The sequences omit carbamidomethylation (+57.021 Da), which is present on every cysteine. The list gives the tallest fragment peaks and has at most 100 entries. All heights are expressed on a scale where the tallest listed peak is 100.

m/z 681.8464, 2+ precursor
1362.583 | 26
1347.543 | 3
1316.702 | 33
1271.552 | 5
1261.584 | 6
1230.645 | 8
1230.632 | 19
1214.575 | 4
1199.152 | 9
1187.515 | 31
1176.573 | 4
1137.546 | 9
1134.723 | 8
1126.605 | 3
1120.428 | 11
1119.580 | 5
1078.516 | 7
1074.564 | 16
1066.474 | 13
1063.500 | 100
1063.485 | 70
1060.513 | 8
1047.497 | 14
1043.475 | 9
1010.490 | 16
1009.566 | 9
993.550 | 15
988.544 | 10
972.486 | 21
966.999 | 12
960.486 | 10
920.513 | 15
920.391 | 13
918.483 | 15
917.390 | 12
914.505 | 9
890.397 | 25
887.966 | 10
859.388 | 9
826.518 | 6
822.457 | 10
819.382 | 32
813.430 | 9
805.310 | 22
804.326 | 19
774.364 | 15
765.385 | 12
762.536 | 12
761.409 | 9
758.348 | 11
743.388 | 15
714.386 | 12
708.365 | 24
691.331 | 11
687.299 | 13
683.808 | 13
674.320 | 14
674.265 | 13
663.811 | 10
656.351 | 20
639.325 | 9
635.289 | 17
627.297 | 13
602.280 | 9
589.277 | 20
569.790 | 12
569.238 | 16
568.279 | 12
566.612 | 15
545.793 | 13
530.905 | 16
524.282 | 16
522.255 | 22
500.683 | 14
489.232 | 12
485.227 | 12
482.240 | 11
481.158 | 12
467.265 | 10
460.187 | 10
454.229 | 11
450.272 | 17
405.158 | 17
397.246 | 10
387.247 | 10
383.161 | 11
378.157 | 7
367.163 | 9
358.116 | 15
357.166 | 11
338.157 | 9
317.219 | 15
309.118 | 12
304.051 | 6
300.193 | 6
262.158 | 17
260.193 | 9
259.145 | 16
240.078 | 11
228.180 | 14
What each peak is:
  260.19 y2+
  819.38 y6+
  1063.50 y8+
  1176.57 y9+
  300.19 b3+
  397.25 b4+
Top hit: SVLPFCHFDLK 0.90
Modified residues: only the fixed ones; Monoisotopic mass: 1361.6802 Da; Explained intensity: 11%; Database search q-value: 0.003; From protein: Hydrocephalus-inducing protein (Hydin, Q80W93); Location: 3978-3988; Protein's organism: Mus musculus; Neutral mass: 1361.678 Da

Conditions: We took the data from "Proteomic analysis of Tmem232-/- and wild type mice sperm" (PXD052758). The sample was prepared from Mus musculus. Sample conditions: material: sperm from caudal epididymis; time: 8 weeks old; multiplexed genotypes: Tmem232 knockout and wild type. Digestion protease: trypsin. The spectra were recorded on timsTOF Pro. Peaks come from MaxQuant's processed lists, in which most multiply charged fragments are given as 1+.